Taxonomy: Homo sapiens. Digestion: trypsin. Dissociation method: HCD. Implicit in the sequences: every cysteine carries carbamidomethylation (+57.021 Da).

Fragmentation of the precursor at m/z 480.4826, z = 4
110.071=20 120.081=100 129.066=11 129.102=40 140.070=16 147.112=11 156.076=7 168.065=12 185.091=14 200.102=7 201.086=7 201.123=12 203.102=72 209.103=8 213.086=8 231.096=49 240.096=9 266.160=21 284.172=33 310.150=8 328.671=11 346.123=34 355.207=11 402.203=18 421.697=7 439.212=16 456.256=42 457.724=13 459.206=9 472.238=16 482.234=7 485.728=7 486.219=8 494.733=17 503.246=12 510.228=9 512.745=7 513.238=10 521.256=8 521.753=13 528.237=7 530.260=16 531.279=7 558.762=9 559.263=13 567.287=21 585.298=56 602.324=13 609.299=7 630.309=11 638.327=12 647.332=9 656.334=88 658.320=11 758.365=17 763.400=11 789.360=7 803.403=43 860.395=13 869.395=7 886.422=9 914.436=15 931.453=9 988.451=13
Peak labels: 147.112 is y1 +K; 284.172 is y2 +H; 355.207 is y3 +A; 456.256 is y4 +T; 585.298 is y5 +E; 656.334 is y6 +A; 328.671 is y6++; 803.403 is y7 +F; 402.203 is y7++; 931.453 is y8 +Q; 530.260 is y9++ +Q; 609.299 is y11++ +SA; 231.096 is b2 +TE; 346.123 is b3 +D; 459.206 is b4 +L; 789.360 is b7 +KN(+0.98)S; 860.395 is b8 +A; 988.451 is b9 +Q; 494.733 is b9++; 558.762 is b10++ +Q; 129.102 is y1-H2O; 266.160 is y2-H2O; 567.287 is y5-H2O; 638.327 is y6-H2O; 914.436 is y8-NH3; 457.724 is y8-NH3++; 521.256 is y9-H2O++; 521.753 is y9-NH3++; 213.086 is b2-H2O; 421.697 is b8-H2O++; 485.728 is b9-H2O++; 486.219 is b9-NH3++; 203.102 is a2; 200.102 is int. AQ; 201.086 is int. AE; 209.103 is int. AH; 310.150 is int. TAH; 472.238 is int. DLKN(+0.98); 110.071 is immonium H; 120.081 is immonium F
Likeliest peptide: TEDLKN(+0.98)SAQQFAETAHK
Chance of being right: 99%
Modifications: deamidation on N6
Theoretical neutral mass: 1917.9068 Da
Precursor error: -2.9 ppm
Matched intensity: 78%
Species: Homo sapiens